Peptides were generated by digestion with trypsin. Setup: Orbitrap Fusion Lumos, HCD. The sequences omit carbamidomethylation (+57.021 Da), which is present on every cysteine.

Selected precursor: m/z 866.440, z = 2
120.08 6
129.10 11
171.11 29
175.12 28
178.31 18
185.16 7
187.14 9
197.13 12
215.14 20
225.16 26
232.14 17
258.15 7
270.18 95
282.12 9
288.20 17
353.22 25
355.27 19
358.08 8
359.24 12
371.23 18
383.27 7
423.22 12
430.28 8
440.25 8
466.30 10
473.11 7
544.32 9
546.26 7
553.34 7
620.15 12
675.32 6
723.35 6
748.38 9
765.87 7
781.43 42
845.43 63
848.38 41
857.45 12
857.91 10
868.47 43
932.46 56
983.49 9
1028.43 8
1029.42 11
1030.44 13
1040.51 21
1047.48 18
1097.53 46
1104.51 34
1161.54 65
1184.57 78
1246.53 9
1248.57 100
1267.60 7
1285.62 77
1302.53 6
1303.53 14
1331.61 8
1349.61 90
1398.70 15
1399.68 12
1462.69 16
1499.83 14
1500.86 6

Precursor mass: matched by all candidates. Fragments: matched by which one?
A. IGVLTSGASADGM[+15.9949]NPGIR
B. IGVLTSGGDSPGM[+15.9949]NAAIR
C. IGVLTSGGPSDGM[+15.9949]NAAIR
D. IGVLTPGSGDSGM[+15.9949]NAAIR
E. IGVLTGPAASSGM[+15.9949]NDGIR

(B)

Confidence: firm
Fragment assignments: b2 (171.11), y1 (175.12), int(LT-CO) (187.14), int(LT-H2O) (197.13), int(LT) (215.14), b3 (270.18), y2 (288.20), a4 (355.27), y3 (359.24), int(GVLT) (371.23), b4 (383.27), y4 (430.28), b5-H2O (466.30), y5 (544.32), b6-H2O (553.34), y14^2+ (675.32), y7 (748.38), y8-CH4SO (781.43), y8 (845.43), y9-CH4SO (868.47), y9 (932.46), y10-CH4SO (983.49), y11-CH4SO (1040.51), y10 (1047.48), y12-CH4SO (1097.53), y11 (1104.51), y12 (1161.54), y13-CH4SO (1184.57), y13 (1248.57), y14-CH4SO (1285.62), y14-H2O (1331.61), y14 (1349.61), y15-CH4SO (1398.70), y15 (1462.69)